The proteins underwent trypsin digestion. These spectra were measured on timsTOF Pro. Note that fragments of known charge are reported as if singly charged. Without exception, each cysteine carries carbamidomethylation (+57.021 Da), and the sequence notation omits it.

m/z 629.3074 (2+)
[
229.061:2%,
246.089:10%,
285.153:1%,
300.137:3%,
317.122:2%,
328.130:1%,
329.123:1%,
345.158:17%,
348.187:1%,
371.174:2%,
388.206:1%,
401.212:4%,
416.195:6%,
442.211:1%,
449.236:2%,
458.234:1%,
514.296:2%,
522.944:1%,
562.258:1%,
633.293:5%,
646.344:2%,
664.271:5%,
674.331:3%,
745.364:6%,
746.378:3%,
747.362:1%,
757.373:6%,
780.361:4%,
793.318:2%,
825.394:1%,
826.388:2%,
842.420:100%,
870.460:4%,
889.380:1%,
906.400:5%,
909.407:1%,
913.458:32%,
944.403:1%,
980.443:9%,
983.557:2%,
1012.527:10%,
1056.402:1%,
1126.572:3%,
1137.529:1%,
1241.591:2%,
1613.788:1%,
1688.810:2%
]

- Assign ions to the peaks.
  229.061 b2-NH3, 246.089 b2, 285.153 internal NVA, 328.130 b3-NH3, 345.158 b3, 371.174 internal CLP, 401.212 y3, 416.195 b4, 442.211 internal PACL, 514.296 y4, 674.331 y5, 745.364 y6, 825.394 y7-NH3, 842.420 y7, 913.458 y8, 1012.527 y9, 1126.572 y10

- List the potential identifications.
  MNVAPACLPER (99%)

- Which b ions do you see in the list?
  b2, b3 and b4.